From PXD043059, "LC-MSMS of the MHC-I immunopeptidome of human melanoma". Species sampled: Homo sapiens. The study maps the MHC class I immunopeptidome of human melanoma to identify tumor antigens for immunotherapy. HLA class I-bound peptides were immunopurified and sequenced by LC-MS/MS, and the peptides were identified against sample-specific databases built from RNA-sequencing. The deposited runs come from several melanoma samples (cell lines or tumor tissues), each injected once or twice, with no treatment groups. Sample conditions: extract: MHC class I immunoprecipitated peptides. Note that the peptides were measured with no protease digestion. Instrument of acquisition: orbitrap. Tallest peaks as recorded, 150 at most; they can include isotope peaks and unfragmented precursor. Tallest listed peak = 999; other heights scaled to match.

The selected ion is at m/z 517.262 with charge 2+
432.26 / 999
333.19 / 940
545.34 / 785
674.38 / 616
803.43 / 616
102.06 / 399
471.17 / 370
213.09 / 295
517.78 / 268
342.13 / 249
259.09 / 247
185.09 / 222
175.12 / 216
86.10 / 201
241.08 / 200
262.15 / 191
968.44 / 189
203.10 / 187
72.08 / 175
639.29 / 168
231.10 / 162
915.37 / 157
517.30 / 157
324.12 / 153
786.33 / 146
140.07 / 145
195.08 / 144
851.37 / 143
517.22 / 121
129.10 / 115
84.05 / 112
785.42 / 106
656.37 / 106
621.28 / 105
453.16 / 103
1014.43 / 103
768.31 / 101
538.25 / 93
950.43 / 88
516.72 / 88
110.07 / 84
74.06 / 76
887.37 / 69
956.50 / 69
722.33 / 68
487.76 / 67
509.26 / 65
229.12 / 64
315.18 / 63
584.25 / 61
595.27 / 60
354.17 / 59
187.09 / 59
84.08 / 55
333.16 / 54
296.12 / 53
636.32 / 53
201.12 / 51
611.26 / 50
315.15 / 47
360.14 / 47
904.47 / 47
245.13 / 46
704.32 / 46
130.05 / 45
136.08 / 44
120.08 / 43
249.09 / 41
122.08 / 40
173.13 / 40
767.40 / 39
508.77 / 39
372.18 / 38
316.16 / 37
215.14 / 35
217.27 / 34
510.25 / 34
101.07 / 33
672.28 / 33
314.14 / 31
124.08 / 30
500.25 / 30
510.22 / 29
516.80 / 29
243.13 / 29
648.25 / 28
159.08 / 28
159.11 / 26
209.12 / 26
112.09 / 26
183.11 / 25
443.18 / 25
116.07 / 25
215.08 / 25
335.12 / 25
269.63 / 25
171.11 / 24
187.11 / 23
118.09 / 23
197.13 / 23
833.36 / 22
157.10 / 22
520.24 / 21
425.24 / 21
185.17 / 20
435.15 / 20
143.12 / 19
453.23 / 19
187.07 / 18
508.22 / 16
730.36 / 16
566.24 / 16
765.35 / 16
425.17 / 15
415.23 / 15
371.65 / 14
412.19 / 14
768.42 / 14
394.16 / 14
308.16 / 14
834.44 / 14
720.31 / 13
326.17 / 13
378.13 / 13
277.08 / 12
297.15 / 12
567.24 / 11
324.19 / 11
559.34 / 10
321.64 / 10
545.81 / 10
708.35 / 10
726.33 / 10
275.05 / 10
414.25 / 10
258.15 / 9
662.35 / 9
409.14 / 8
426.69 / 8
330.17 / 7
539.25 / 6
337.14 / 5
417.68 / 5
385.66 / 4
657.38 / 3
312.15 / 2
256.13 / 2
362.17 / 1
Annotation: 175.12 is y1 +R | 262.15 is y2 +S | 333.19 is y3 +A | 432.26 is y4 +V | 545.34 is y5 +L | 674.38 is y6 +E | 803.43 is y7 +E | 904.47 is y8 +T | 231.10 is b2 +ET | 360.14 is b3 +E | 245.13 is y2-NH3 | 315.18 is y3-H2O | 316.16 is y3-NH3 | 414.25 is y4-H2O | 415.23 is y4-NH3 | 656.37 is y6-H2O | 785.42 is y7-H2O | 213.09 is b2-H2O | 342.13 is b3-H2O | 471.17 is b4-H2O | 584.25 is b5-H2O | 102.06 is a1 | 203.10 is a2 | 143.12 is VA-CO internal | 159.08 is AS internal | 171.11 is VA internal | 215.14 is EL-CO internal | 241.08 is EE-H2O internal | 243.13 is EL internal | 258.15 is VAS internal | 259.09 is EE internal | 354.17 is EEL-H2O internal | 372.18 is EEL internal | 72.08 is immonium V | 74.06 is immonium T | 84.05 is immonium E-H2O | 86.10 is immonium L/I | 112.09 is immonium R-NH3 | 657.38 is y6-H2O isotope
Plausible peptides:
  ETEELVASR | 99%
Mods: none
Theoretical neutral mass: 1032.5088 Da
Intensity explained: 60%
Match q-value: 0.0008
Protein: Guanine nucleotide exchange protein SMCR8 (SMCR8, Q8TEV9)
Position in protein: 875-883